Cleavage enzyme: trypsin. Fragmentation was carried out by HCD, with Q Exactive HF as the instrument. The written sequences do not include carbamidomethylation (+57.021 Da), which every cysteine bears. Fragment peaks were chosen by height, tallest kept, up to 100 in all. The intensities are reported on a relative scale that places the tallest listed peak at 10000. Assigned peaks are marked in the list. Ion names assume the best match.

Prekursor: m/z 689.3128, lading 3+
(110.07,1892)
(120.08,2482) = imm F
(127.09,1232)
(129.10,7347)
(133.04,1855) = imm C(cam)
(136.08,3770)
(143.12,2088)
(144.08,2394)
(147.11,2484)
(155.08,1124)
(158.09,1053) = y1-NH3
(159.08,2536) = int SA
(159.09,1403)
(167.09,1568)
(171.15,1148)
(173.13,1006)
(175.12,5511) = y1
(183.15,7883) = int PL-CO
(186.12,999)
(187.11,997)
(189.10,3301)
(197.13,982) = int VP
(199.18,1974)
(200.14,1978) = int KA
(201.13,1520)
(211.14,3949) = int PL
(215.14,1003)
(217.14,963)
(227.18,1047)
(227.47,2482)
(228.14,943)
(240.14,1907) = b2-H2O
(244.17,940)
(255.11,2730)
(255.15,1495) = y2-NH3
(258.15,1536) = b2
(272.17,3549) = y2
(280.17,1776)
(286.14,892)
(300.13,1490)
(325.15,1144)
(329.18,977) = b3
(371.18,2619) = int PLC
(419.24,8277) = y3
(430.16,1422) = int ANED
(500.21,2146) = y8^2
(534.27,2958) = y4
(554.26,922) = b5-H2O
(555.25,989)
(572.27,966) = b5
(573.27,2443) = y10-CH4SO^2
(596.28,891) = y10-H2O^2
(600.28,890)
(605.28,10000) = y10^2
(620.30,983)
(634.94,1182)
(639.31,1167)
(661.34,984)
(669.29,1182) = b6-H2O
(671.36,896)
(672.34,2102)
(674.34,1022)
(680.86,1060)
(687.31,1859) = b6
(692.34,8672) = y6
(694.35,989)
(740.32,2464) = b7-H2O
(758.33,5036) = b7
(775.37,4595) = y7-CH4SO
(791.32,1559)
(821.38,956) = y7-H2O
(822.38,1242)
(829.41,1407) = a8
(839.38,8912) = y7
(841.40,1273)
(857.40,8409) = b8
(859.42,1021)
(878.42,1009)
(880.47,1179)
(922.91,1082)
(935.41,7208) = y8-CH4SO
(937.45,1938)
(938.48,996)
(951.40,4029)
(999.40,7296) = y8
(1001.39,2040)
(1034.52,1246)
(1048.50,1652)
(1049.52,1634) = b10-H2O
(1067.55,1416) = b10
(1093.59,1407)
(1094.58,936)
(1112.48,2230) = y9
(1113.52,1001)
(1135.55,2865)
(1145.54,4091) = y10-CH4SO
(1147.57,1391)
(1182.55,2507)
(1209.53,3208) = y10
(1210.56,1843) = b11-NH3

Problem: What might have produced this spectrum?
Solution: EKANEDAVPLCM[+15.9949]SADFPR
Chance of being right: 0.99
Alternatives: none

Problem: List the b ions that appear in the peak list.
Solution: b2, b3, b5, b6, b7, b8 and b10.

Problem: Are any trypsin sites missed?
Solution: 1 missed: after K2.